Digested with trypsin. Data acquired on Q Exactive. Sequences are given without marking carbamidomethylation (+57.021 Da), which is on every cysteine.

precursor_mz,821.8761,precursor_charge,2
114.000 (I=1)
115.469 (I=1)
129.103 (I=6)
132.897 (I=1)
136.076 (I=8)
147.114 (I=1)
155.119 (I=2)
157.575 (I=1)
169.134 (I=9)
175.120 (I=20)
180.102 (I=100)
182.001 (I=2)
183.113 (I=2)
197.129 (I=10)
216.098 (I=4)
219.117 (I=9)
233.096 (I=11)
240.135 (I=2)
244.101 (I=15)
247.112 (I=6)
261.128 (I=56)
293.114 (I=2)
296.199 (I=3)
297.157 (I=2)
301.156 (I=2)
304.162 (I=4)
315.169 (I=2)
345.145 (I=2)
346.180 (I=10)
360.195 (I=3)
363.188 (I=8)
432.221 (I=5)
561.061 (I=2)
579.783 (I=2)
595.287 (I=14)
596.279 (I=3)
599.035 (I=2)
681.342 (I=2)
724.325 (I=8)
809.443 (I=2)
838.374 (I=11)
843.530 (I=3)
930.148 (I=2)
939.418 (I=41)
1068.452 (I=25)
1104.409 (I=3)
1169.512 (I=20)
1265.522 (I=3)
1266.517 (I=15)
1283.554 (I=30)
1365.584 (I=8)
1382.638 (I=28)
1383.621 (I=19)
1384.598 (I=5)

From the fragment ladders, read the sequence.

Taking the precursor at m/z 821.8761 with its charge of 2+, we get a neutral mass of 1641.738 Da.

y ladder, read from the C-terminal end, beginning with water plus a proton (19.018):
y1 175.120: +156.102 = R
y2 304.162: +129.042 = E
y3 432.221: +128.059 = Q
y4 595.287: +163.066 = Y
y5 724.325: +129.038 = E
y6 838.374: +114.049 = N
y7 939.418: +101.044 = T
y8 1068.452: +129.034 = E
y9 1169.512: +101.060 = T
y10 1283.554: +114.042 = N
y11 1382.638: +99.084 = V
From the last y ion to the intact peptide (MH+): 260.11 = a gap (could be L/I + M(+15.99), or P + Y, in either order)

b ions: N-terminus first, starting mass one proton (1.007):
b2 261.128: +260.121 = a gap (could be L/I + M(+15.99), or P + Y, in either order)
b3 360.195: +99.067 = V

From these steps alone: <gap 260.121>VNTETNEYQER.

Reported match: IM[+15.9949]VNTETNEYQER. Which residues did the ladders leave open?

- IM[+15.9949]: calculated 260.119, observed 260.121
Its calculated mass is 1641.730 Da, and the precursor gives 1641.738.

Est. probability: 99%
Interpreted peaks: 136.076 -> imm(Y), 175.120 -> y1, 197.129 -> b2-CH4SO, 216.098 -> int(NT), 219.117 -> int(M[+15.9949]V-CO), 247.112 -> int(M[+15.9949]V), 261.128 -> b2, 293.114 -> int(EY), 296.199 -> b3-CH4SO, 297.157 -> int(VNT-H2O), 304.162 -> y2, 315.169 -> int(VNT), 345.145 -> int(NTE), 360.195 -> b3, 432.221 -> y3, 595.287 -> y4, 724.325 -> y5, 838.374 -> y6, 939.418 -> y7, 1068.452 -> y8, 1169.512 -> y9, 1266.517 -> y10-NH3, 1283.554 -> y10, 1365.584 -> y11-NH3, 1382.638 -> y11